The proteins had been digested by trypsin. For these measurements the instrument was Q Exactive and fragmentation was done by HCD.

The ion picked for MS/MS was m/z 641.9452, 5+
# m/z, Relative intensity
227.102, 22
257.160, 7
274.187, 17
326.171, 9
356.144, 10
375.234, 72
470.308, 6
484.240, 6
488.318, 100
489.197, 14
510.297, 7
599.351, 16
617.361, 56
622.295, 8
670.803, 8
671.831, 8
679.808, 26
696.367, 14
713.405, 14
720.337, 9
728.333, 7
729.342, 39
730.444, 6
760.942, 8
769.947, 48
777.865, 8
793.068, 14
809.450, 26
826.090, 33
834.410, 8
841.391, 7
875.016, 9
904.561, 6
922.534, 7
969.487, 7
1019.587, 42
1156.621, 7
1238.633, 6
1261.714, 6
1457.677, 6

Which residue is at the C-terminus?
Arginine, symbol R.

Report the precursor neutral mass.
The calculation (m/z − 1.00728) × 5 returns 3204.690 Da.

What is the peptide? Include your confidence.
{"VPEEKEEKPEFDPILLRPVDDLELTVR": "very high, 99%"}

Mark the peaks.
227.10 = int PE | 257.16 = y2-17 | 274.19 = y2 | 326.17 = b3 | 356.14 = int PEE | 375.23 = y3 | 470.31 = y4-18 | 484.24 = int PEEK | 488.32 = y4 | 489.20 = int PEFD | 599.35 = y5-18 | 617.36 = y5 | 671.83 = b11^2 | 713.41 = y12^2 | 720.34 = b12-18^2 | 729.34 = b12^2 | 730.44 = y6 | 760.94 = y13-18^2 | 769.95 = y13^2 | 777.87 = b13^2 | 826.09 = b21^3 | 834.41 = b14^2 | 841.39 = b7 | 875.02 = y15^2 | 969.49 = b8 | 1156.62 = y10 | 1238.63 = b21^2 | 1457.68 = b12

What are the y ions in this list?
y2, y3, y4, y5, y6, y10, y12, y13 and y15.

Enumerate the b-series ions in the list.
b3, b7, b8, b11, b12, b13, b14 and b21.